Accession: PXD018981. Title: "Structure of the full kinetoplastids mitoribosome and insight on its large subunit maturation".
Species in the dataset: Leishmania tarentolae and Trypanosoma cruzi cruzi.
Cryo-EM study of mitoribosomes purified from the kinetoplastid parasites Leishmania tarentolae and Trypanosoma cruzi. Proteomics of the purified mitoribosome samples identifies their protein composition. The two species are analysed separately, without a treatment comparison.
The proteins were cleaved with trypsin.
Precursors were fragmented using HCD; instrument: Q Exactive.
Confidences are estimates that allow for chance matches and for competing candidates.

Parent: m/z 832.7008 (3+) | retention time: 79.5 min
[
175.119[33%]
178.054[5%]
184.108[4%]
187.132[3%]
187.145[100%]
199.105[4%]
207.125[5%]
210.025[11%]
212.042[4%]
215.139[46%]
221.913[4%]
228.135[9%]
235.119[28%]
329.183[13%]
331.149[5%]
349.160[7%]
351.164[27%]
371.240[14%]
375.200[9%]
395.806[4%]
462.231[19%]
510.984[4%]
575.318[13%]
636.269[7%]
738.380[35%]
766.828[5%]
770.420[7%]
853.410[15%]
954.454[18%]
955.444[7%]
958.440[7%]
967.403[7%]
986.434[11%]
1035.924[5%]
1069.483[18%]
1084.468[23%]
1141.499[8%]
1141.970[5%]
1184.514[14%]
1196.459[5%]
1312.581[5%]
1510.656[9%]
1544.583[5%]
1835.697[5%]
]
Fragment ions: 175.119 = y1 +R | 375.200 = y3 +AE | 462.231 = y4 +S | 575.318 = y5 +L | 738.380 = y6 +Y | 853.410 = y7 +D | 954.454 = y8 +T | 1069.483 = y9 +D | 1510.656 = y13 | 967.403 = y17^2 | 1035.924 = y18^2 +H | 1084.468 = y19^2 +P | 1141.499 = y20^2 +N | 215.139 = b2 +TL | 329.183 = b3 +N | 986.434 = b9 | 1312.581 = b12 +PTQ | 187.145 = a2 | 958.440 = a9 | 207.125 = internal PH-CO | 228.135 = internal LN | 235.119 = internal PH | 349.160 = internal NPH
Best hit: TLNPHNASEPTQDDTDYLSAER plus a sodium ion in place of a proton (+21.982 Da), site not determined 0.90
From protein: Uncharacterized protein (LtaPh_1500700, A0A640KBX9) | Precursor neutral mass: 2495.081 Da